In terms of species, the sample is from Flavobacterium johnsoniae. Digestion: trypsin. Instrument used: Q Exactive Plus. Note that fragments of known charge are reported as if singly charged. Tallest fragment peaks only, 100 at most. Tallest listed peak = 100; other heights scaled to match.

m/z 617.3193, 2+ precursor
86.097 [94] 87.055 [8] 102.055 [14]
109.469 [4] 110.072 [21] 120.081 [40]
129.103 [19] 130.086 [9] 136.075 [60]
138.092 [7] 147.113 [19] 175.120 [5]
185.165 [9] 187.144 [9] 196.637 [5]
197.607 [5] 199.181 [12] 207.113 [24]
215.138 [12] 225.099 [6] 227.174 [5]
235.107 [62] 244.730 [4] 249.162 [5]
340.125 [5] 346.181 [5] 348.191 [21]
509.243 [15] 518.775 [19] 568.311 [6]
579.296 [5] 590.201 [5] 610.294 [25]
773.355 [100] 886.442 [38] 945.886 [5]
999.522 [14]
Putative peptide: YALLYTYNGR (prob. 0.99)
Monoisotopic mass: 1232.6190 Da
Error: +4.1 ppm
Intensity explained: 68%
Cleavages seen: 7 of 9
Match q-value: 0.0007
From protein: DUF4038 domain-containing protein (Fjoh_4089, A5FCH7)
Position in protein: 399-408
Precursor neutral mass: 1232.624 Da
Ions assigned:
- 175.12: y1
- 346.18: y3
- 509.24: y4
- 610.29: y5
- 773.36: y6
- 886.44: y7
- 999.52: y8
- 235.11: b2
- 348.19: b3
- 207.11: a2
- 199.18: internal LL-CO
- 227.17: internal LL
- 86.10: immonium L/I
- 87.06: immonium N
- 136.08: immonium Y